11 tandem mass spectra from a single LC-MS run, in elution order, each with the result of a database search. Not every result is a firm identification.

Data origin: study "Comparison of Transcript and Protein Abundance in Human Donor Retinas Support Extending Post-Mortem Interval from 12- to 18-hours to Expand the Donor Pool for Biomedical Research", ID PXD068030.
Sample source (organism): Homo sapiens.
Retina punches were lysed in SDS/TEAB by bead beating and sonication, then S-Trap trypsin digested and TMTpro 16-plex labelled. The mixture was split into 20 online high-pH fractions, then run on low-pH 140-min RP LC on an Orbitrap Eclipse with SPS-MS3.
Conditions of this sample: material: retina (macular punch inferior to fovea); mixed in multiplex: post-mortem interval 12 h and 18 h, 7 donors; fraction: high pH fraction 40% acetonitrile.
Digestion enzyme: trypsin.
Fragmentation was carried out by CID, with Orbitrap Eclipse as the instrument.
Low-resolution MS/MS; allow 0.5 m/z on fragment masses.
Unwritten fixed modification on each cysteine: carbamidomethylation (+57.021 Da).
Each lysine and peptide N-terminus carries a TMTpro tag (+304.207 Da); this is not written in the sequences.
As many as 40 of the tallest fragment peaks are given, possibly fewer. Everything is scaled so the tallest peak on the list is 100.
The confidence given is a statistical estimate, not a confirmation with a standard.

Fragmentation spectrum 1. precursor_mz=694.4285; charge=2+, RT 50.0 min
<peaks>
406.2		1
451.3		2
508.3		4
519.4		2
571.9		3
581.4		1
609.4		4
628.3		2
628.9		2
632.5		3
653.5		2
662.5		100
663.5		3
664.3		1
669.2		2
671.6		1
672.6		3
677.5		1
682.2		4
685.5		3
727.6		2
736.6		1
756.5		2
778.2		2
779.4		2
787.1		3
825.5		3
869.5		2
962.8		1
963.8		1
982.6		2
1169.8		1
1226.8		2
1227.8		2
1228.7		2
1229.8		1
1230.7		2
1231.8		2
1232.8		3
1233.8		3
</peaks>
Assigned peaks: 609.4 y3+ | 508.3 y2+ | 632.5 b3+ | 685.5 p-H2O++ | 756.5 y4+ | 451.3 y1+
Peptide candidates:
1) TLLM(ox)TGK, probability 0.85
PTMs: oxidation on M4
Chemical formula: C49[13C]14H112N10[15N]4O17S
Matched intensity: 10%
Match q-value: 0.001
Peptide ends: one end was not made by the enzyme

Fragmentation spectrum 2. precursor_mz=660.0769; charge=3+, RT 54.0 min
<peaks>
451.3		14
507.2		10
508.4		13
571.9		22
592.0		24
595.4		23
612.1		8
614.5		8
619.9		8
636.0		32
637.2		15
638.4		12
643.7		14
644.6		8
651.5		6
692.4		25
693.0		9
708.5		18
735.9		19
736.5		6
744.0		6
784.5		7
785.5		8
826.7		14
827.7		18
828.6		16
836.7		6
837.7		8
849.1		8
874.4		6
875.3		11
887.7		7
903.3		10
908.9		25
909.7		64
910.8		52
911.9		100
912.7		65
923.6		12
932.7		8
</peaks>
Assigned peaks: 636.0 b5++ | 692.4 b6++ | 595.4 y3+ | 571.9 b4++ | 735.9 b7++ | 708.5 y4+ | 451.3 y1+ | 508.4 y2+ | 836.7 y5+
Peptide candidates:
1) KLYEQLSGK, probability 0.99
PTMs: only the fixed ones
Chemical formula: C72[13C]21H155N15[15N]6O24
Matched intensity: 23%
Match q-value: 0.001
Peptide ends: one end was not made by the enzyme

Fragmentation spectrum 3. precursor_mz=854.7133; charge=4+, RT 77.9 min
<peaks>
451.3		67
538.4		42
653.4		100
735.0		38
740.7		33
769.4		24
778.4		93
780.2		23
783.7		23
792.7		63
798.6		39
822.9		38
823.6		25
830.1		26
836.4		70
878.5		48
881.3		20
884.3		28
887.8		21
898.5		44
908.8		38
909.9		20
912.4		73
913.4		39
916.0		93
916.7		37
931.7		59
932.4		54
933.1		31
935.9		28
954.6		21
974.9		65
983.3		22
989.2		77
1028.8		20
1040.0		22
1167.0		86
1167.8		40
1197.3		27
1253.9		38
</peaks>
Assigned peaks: 653.4 y3+ | 778.4 y12++ | 451.3 y1+ | 974.9 b12++ | 538.4 y2+ | 1253.9 b17++ or y9+ | 735.0 y11++ | 1197.3 b16++ | 823.6 b9++ | 769.4 y12-H2O++ | 780.2 b8++ | 887.8 b10++
Peptide candidates:
1) LKPFFEGMSQSSSQTEIGSLN(deam)SK, probability 0.60
2) LKPFFEGMSQ(deam)SSSQTEIGSLNSK, probability 0.10
3) LKPFFEGMSQSSSQ(deam)TEIGSLNSK, probability 0.05

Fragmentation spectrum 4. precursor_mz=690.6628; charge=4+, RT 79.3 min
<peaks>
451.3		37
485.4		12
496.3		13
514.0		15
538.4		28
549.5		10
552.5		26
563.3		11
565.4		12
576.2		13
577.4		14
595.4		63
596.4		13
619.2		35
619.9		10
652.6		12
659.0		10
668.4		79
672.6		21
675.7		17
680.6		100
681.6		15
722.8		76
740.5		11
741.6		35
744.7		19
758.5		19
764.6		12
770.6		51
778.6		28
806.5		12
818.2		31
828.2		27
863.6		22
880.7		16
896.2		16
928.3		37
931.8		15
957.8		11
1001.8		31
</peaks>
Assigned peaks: 680.6 b7++ | 595.4 y3+ | 451.3 y1+ | 928.3 b12++ | 1001.8 b13++ | 538.4 y2+ | 778.6 b9++ | 828.2 b10++ | 863.6 b11++ | 758.5 y4+ | 577.4 y3-H2O+ | 596.4 y3+ 13C | 652.6 y9++ | 740.5 y4-H2O+
Peptide candidates:
1) LAPNNLKPVVAEFYGSK, probability 0.99
PTMs: only the fixed ones
Chemical formula: C110[13C]21H210N24[15N]6O33
Matched intensity: 43%
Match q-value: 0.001
Peptide ends: one end was not made by the enzyme

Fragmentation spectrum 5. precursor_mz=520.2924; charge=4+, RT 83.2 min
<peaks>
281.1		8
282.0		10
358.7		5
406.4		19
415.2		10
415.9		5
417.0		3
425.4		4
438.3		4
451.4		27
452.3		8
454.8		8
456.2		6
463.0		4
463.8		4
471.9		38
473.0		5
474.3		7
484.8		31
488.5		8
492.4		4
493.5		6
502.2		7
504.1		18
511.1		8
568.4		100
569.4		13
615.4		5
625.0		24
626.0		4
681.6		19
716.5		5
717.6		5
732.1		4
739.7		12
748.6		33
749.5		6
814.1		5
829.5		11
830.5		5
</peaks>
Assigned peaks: 568.4 y7++ | 471.9 b5++ | 748.6 b10++ | 451.4 y1+ | 625.0 y8++ | 681.6 y9++ | 739.7 b10-H2O++ | 829.5 b4+ | 488.5 y10+++ | 615.4 b2+ | 830.5 b4+ 13C | 716.5 b3+ | 732.1 y10++
Peptide candidates:
1) FYTLIPHDFGMK isolated at M+1, probability 0.99
PTMs: only the fixed ones
Chemical formula: C87[13C]14H151N17[15N]4O23S
Matched intensity: 57%
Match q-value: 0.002

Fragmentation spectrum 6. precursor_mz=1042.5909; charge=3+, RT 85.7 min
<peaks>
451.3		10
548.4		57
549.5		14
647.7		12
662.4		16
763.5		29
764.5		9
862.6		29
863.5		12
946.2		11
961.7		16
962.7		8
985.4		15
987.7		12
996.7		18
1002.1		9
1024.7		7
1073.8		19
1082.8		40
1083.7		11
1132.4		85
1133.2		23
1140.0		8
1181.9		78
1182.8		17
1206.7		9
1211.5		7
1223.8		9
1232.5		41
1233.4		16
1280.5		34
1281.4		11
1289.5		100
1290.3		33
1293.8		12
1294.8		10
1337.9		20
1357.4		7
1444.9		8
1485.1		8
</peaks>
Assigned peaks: 1289.5 b21++ | 1132.4 b18++ | 1181.9 b19++ | 548.4 y2+ | 1232.5 b20++ | 1082.8 b17++ | 1280.5 b21-H2O++ | 862.6 y5+ | 763.5 y4+ | 1337.9 b22++ | 996.7 b15++ | 961.7 y6+ | 662.4 y3+ | 549.5 y2+ 13C | 647.7 b9++ | 1293.8 b9+ | 863.5 y5+ 13C | 987.7 b15-H2O++ | 946.2 b14++ | 451.3 y1+ | 1294.8 b9+ 13C | 1206.7 b8+ | 764.5 y4+ 13C
Peptide candidates:
1) RYTIAALLSPYSYSTTAVVTNPK isolated at M+1, probability 0.99
PTMs: only the fixed ones
Chemical formula: C131[13C]14H232N30[15N]4O41
Matched intensity: 76%
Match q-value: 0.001

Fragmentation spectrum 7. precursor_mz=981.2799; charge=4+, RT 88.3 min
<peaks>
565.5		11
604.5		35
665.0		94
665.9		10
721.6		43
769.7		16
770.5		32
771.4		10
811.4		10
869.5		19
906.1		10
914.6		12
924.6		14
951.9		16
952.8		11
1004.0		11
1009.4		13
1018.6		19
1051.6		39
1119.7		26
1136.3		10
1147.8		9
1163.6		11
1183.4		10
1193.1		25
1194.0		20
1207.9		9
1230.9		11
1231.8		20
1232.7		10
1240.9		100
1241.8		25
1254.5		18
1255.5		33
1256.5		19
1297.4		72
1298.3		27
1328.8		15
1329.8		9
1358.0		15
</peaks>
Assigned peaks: 1240.9 b15++ | 665.0 y9++ | 1297.4 b16++ | 721.6 y10++ | 1051.6 b21+++ | 604.5 b5++ | 770.5 y4+ | 1231.8 y8+ | 1018.6 b20+++ | 869.5 y5+ | 1328.8 y9+ | 1358.0 y20++ | 565.5 b2+ | 1232.7 y8+ 13C | 771.4 y4+ 13C | 1183.4 b14++ | 1207.9 b5+ | 1329.8 y9+ 13C | 1147.8 b13++
Peptide candidates:
1) FIPLKPCFYQDFEADIPPQHVSMTK isolated at M+1, probability 0.90
PTMs: only the fixed ones
Chemical formula: C164[13C]21H281N35[15N]6O47S2
Matched intensity: 62%
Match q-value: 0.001

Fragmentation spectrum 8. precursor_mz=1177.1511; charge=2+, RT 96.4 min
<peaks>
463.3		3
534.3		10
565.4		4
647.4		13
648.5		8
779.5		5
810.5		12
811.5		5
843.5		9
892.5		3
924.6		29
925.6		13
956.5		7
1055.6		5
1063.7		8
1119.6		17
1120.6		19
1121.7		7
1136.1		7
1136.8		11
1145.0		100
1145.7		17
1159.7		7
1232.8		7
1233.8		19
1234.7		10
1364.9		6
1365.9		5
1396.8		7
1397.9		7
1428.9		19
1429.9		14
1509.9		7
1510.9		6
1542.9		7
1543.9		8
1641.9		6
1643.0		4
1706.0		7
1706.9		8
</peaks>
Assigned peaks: 924.6 b6+ | 1233.8 b9+ | 1428.9 y9+ | 1120.6 b8+ | 1119.6 y6+ | 1429.9 y9+ 13C | 647.4 b4+ | 925.6 b6+ 13C | 810.5 b5+ | 534.3 b3+ | 1234.7 b9+ 13C | 843.5 y4+ | 1706.9 y11+ 13C | 1543.9 y10+ 13C | 1542.9 y10+ | 1121.7 b8+ 13C | 1509.9 b11+ | 1396.8 b10+ | 1706.0 y11+ | 956.5 y5+ | 1232.8 y7+ | 1397.9 b10+ 13C | 1510.9 b11+ 13C | 811.5 b5+ 13C | 565.4 y2+ | 463.3 b2+
Peptide candidates:
1) SAAIYNPVIYIMM(ox)NK isolated at M+1, probability 0.55
2) SAAIYNPVIYIM(ox)MNK isolated at M+1, probability 0.40

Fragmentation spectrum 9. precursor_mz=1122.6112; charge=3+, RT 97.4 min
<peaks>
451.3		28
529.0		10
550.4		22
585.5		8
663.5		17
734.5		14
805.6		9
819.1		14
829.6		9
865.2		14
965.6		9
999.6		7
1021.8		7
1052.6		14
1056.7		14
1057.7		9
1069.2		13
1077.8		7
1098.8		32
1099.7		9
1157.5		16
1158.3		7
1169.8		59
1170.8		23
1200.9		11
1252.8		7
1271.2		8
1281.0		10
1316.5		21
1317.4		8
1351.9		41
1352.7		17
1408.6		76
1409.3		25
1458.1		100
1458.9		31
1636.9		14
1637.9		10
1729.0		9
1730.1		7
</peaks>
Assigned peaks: 1458.1 b25++ | 1408.6 b24++ | 1169.8 b8+ | 1351.9 b23++ | 1098.8 y18++ | 451.3 y1+ | 1170.8 b8+ 13C | 550.4 y2+ | 1316.5 b22++ | 663.5 y3+ | 1157.5 b19++ | 819.1 y13++ | 1052.6 y7+ | 865.2 b13++ | 1056.7 b7+ | 1636.9 y13+ | 734.5 y4+ | 1200.9 b20++ | 1637.9 y13+ 13C | 1281.0 b21++ | 529.0 b7++ | 965.6 y6+ | 1057.7 b7+ 13C | 805.6 y5+ | 1729.0 b13+ | 829.6 b12++ | 585.5 b8++ | 1730.1 b13+ 13C | 999.6 b6+ | 1021.8 b16++ | 1252.8 y9+
Peptide candidates:
1) HLLSLMGIPYLDAPSEAEASCAALVK isolated at M+1, probability 0.99
PTMs: only the fixed ones
Chemical formula: C138[13C]14H248N32[15N]4O44S2
Matched intensity: 84%
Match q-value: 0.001

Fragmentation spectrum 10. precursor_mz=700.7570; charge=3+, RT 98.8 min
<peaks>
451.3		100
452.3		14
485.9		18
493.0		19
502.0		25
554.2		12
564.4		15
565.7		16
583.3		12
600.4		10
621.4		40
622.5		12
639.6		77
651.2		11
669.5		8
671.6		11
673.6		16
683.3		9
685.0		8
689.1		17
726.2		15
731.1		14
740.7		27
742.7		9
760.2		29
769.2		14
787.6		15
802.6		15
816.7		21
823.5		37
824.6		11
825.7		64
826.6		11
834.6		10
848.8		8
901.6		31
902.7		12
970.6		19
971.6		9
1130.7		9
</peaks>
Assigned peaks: 451.3 y1+ | 639.6 b9++ | 825.7 b13++ | 621.4 y3+ | 823.5 y5+ | 901.6 b6+ | 760.2 b12-H2O++ | 740.7 b11++ | 502.0 b7++ | 816.7 b13-H2O++ | 493.0 b7-H2O++ | 970.6 y6+ | 485.9 y6++ | 564.4 y2+ | 802.6 b5+ | 452.3 y1+ 13C | 769.2 b12++ | 622.5 y3+ 13C | 902.7 b6+ 13C | 824.6 y5+ 13C | 600.4 y8++ | 971.6 y6+ 13C | 1130.7 b8+
Peptide candidates:
1) ILASLVTQFN(deam)SGLK, probability 0.90
PTMs: deamidation on N10
Chemical formula: C84[13C]14H164N18[15N]4O27
Matched intensity: 76%

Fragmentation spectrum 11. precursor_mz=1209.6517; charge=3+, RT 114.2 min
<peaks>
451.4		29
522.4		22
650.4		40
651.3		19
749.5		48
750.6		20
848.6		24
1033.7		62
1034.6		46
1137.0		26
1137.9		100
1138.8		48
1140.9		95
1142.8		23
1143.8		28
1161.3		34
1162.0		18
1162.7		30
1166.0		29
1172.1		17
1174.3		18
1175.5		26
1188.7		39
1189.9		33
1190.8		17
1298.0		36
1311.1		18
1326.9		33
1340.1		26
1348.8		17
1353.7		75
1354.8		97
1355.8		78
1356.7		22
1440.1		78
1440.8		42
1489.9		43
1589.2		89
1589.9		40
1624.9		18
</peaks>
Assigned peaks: 1137.9 y17++ | 1589.2 b25++ | 1440.1 b22++ | 1353.7 b9+ | 1033.7 y7+ | 749.5 y4+ | 1034.6 y7+ 13C | 1589.9 y11+ | 650.4 y3+ | 1188.7 b8-H2O+ | 1298.0 b19++ | 1162.7 y8+ | 451.4 y1+ | 848.6 y5+ | 522.4 y2+ | 750.6 y4+ 13C | 651.3 y3+ 13C | 1311.1 y20++ | 1348.8 y9+
Peptide candidates:
1) TVDLLCSIFPCEVAQQLWQ(deam)GQVVQAK, probability 0.45
2) TVDLLCSIFPCEVAQQ(deam)LWQGQVVQAK, probability 0.15
3) TVDLLCSIFPCEVAQQLWQGQVVQAK isolated at M+1, probability 0.15
4) TVDLLCSIFPCEVAQQLWQGQ(deam)VVQAK, probability 0.10